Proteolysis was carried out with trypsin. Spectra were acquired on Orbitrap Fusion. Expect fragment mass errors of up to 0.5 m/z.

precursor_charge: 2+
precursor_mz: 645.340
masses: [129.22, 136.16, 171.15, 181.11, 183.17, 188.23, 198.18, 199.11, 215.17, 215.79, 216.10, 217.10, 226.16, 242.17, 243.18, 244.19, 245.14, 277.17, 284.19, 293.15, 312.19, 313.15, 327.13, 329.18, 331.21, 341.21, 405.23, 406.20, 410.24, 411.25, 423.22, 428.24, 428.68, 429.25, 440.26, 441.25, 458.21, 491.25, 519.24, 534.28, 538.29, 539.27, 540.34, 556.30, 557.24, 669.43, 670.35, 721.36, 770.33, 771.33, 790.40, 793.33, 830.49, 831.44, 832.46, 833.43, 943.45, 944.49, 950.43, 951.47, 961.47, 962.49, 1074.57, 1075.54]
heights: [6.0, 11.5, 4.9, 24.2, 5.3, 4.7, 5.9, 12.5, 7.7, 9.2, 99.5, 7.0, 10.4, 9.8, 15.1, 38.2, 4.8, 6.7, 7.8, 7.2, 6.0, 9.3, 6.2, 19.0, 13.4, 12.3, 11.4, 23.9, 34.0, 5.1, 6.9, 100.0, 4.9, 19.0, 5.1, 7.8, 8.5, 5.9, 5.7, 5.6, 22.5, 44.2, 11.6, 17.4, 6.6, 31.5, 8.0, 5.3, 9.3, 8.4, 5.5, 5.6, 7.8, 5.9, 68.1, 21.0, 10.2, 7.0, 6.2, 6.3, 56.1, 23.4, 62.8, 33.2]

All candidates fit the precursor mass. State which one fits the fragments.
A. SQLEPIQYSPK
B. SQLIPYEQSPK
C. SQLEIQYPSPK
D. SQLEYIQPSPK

It is D, SQLEYIQPSPK. Number of matched b and y ions: 9 for A, 9 for B, 10 for C and 12 for D.

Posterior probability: 0.99
Explained peaks: 244.19 [y2], 331.21 [y3], 428.24 [y4], 556.30 [y5], 669.43 [y6], 832.46 [y7], 961.47 [y8], 1074.57 [y9], 216.10 [b2], 329.18 [b3], 458.21 [b4], 226.16 [y2-18], 313.15 [y3-18], 410.24 [y4-18], 539.27 [y5-17], 943.45 [y8-18], 198.18 [b2-18], 199.11 [b2-17], 312.19 [b3-17], 440.26 [b4-18], 441.25 [b4-17], 188.23 [a2], 538.29 [y5-18 or y9(2+)], 136.16 [imm Y], 540.34 [y5-17 isotope], 557.24 [y5 isotope], 670.35 [y6 isotope], 833.43 [y7 isotope], 962.49 [y8 isotope], 1075.54 [y9 isotope]